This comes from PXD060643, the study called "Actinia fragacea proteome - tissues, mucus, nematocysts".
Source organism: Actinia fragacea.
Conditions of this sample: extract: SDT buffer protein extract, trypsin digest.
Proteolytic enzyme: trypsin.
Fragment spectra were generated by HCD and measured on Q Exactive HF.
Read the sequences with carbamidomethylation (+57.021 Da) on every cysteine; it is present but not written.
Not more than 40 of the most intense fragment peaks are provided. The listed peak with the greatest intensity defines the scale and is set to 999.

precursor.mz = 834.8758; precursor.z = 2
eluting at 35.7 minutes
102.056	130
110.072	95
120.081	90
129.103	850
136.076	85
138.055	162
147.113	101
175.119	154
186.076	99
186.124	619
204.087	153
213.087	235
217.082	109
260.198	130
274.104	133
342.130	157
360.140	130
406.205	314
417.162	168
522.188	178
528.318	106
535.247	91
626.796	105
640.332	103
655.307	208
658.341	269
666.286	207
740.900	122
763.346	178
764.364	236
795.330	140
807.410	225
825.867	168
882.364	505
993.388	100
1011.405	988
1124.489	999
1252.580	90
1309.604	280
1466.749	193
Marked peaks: y1+ = 175.119, y4+ = 406.205, y5+ = 535.247, y6+ = 666.286, y7+ = 795.330, y8+ = 882.364, y9+ = 1011.405, y10+ = 1124.489, y11+ = 1252.580, y11++ = 626.796, y12+ = 1309.604, y12++ = 655.307, y14++ = 763.346, b3+ = 360.140, b4+ = 417.162, b6+ = 658.341, y9-H2O+ = 993.388, b2-H2O+ = 213.087, b3-H2O+ = 342.130, b6-H2O+ = 640.332, prec-H2O++ = 825.867, int GK = 186.124, int SE = 217.082, int SEG = 274.104, imm(E) = 102.056
Likeliest peptide: [Acetyl]-TSEGKIESEMEGSSR
Match confidence: firm, 99%
Modifications: acetylation on the N-terminus
Calculated monoisotopic mass: 1667.7308 Da
Precursor error: +3.7 ppm
Share of listed intensity explained: 70%
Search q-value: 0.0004
From protein: Heterogeneous nuclear ribonucleoprotein H3-like isoform X2 (LOC116303941, A0A6P8IT26)
Stretches of unproven order: S2-E3, G12-S14